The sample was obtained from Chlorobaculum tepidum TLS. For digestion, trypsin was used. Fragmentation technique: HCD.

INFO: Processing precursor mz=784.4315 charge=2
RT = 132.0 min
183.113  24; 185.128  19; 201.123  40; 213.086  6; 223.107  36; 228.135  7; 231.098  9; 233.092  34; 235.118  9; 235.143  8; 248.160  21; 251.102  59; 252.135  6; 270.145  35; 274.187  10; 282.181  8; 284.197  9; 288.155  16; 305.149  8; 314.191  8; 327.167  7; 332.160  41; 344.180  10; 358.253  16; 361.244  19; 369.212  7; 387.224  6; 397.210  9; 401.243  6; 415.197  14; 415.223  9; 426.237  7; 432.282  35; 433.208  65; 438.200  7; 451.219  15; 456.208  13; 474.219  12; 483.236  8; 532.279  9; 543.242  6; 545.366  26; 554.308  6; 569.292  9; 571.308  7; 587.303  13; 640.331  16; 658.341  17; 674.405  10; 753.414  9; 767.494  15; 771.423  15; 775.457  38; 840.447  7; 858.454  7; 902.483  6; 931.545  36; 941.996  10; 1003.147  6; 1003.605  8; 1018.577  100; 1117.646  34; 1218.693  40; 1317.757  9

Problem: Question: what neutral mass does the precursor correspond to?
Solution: The expression (m/z − 1.00728) × 2 evaluates to 1566.848 Da.

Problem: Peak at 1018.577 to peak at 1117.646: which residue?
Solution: The peaks are 99.069 apart, matching valine (V) with residue mass 99.068.

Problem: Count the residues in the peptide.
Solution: The peptide is 15 residues long.

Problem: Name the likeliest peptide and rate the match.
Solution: YSVTVSGVTELALTK
Conf.: 0.99
Not ruled out: -

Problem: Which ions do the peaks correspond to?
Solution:
183.113	internal VT-H2O
185.128	internal LA
201.123	internal VT
213.086	internal TE-H2O
223.107	a2
231.098	internal TE
233.092	b2-H2O
248.160	y2
251.102	b2
270.145	internal SVT-H2O
288.155	internal SVT
332.160	b3-H2O
344.180	internal TEL
361.244	y3
387.224	internal SVTV
432.282	y4
433.208	b4-H2O
451.219	b4
532.279	b5-H2O
545.366	y5
674.405	y6
775.457	y7
931.545	y9
1018.577	y10
1117.646	y11
1218.693	y12
1317.757	y13

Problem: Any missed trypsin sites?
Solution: Count: 0.